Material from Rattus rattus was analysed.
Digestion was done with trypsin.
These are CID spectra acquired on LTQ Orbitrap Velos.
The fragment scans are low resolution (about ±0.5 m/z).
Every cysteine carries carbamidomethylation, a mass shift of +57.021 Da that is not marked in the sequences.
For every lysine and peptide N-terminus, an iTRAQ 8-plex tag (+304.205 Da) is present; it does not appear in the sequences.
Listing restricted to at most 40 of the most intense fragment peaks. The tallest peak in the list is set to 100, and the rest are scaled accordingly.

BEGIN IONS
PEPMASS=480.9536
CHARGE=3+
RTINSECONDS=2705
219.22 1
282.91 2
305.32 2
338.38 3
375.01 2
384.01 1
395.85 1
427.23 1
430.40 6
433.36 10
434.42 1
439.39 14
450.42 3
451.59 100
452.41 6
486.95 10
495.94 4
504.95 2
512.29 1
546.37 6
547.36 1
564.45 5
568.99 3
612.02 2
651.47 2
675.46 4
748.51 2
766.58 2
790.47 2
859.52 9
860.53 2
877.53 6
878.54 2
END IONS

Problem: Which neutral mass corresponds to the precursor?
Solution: (m/z − 1.00728) × 3 = 1439.839 Da.

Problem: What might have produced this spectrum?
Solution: QLEDSLK (confidence 0.98)

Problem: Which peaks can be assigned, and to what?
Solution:
ion	m/z
y(2)++	282.91
b(5)-H2O++	430.40
b(1)	433.36
b(1) isotope	434.42
b(5)++ or y(5)-H2O++	439.39
y(1)	451.59
y(1) isotope	452.41
b(6)-H2O++	486.95
b(2)	546.37
b(2) isotope	547.36
y(2)	564.45
b(3)	675.46
y(4)	766.58
b(4)	790.47
b(5)-H2O	859.52
b(5)	877.53
b(5) isotope	878.54

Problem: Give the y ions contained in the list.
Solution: y1, y2 and y4.